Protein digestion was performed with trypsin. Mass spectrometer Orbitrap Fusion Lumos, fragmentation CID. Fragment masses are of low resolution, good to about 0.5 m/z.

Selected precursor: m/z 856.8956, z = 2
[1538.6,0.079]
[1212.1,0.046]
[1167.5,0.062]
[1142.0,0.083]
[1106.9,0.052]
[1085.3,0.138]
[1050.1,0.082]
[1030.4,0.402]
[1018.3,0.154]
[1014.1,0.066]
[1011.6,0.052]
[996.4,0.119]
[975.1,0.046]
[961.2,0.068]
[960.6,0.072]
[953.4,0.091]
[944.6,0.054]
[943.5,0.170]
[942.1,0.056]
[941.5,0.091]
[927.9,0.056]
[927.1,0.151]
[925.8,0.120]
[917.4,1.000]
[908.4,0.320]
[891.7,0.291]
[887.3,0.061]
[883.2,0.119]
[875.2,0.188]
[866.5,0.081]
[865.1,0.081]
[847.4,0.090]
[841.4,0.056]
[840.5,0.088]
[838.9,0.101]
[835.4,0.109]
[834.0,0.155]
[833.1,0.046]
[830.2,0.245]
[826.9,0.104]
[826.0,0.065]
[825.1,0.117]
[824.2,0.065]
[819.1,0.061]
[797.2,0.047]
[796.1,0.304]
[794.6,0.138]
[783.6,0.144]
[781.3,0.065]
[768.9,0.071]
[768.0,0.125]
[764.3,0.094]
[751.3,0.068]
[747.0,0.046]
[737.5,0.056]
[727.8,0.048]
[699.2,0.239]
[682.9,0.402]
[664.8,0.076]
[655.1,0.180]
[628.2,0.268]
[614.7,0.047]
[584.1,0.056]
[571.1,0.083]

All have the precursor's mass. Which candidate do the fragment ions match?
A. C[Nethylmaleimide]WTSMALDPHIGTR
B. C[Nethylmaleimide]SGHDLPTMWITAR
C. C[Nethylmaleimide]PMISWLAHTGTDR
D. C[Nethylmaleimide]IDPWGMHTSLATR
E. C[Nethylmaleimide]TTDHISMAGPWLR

E, that is, C[Nethylmaleimide]TTDHISMAGPWLR. b and y ions matched: 2 for A, 4 for B, 1 for C, 4 for D and 15 for E.

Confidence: 0.99
Fragment annotation: 571.1 y4, 584.1 y10++, 628.2 y5, 655.1 a5, 682.9 b5, 699.2 y6, 796.1 b6, 797.2 b6 M+1, 830.2 y7, 865.1 b7-H2O, 883.2 b7, 917.4 y8, 1030.4 y9, 1085.3 b9, 1167.5 y10, 1538.6 b13